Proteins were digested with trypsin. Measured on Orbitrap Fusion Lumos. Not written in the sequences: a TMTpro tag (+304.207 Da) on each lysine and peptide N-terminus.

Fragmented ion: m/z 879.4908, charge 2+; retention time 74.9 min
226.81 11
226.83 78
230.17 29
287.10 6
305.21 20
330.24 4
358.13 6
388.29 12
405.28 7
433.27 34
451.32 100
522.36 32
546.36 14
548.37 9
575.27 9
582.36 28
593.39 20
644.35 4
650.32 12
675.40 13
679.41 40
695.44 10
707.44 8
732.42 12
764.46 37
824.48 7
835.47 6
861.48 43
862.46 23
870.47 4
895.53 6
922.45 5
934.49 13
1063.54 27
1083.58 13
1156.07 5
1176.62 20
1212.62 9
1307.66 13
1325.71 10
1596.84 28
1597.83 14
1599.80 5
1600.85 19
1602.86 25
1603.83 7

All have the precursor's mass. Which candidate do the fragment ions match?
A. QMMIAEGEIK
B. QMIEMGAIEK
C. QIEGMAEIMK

C, that is, QIEGMAEIMK. Number of matched b and y ions: 4 for A, 4 for B and 16 for C.

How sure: 99%
Assignments:
- 305.21: intact tag
- 405.28: a1
- 433.27: b1
- 451.32: y1
- 546.36: b2
- 582.36: y2
- 675.40: b3
- 695.44: y3
- 732.42: b4
- 824.48: y4
- 895.53: y5
- 934.49: b6
- 1063.54: b7
- 1083.58: y7
- 1176.62: b8
- 1212.62: y8
- 1307.66: b9
- 1325.71: y9